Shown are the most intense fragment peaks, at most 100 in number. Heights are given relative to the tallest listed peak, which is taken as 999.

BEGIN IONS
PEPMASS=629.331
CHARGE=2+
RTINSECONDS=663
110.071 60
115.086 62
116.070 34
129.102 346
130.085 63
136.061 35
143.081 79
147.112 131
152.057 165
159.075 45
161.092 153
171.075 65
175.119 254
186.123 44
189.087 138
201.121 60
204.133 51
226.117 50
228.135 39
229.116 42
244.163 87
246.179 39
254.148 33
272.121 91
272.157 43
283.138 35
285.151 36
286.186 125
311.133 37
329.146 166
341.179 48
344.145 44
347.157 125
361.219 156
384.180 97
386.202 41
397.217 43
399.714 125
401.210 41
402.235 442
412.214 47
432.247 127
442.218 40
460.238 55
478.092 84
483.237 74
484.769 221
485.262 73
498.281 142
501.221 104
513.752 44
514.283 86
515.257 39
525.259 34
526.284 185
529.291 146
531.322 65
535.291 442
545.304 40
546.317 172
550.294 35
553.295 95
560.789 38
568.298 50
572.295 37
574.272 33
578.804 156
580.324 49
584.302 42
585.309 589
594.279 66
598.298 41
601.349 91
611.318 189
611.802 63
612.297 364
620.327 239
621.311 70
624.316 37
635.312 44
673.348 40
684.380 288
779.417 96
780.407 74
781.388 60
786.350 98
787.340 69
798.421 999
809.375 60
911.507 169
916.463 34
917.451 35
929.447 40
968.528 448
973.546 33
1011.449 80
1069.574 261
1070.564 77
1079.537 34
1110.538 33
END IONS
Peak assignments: {"y1": 175.119, "y3": 361.219, "y4": 498.281, "y5": 585.309, "y6": 684.380, "y7": 798.421, "y7^2+": 399.714, "y8": 911.507, "y9": 968.528, "y9^2+": 484.769, "y10": 1069.574, "y10^2+": 535.291, "y11^2+": 578.804, "b2": 189.087, "b4": 347.157, "b5": 460.238, "b7": 673.348, "y7-18": 780.407, "y7-17": 781.388, "y10-18^2+": 526.284, "b2-18": 171.075, "b3-18": 272.121, "b4-18": 329.146, "a2": 161.092, "a5": 432.247, "p-18^2+": 620.327, "TG internal": 159.075, "IN internal": 228.135, "TGIN internal": 386.202, "imm(H)": 110.071}
Best match: TSTGINVSHSVR (confidence 0.99)
Modified residues: none; Monoisotopic mass: 1256.6473 Da; Bond coverage: 10 of 11; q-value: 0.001; Species: Akkermansia muciniphila; Termini: one end was not made by the enzyme

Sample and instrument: The material is from Akkermansia muciniphila ATCC BAA-835. Sample conditions: strain: MucT (ATCC BAA-835); material: cells; medium: basal medium; treatment: vehicle control; time: 12 h. Protease for the digest: trypsin. Instrument: Orbitrap Exploris 480; fragmentation: HCD.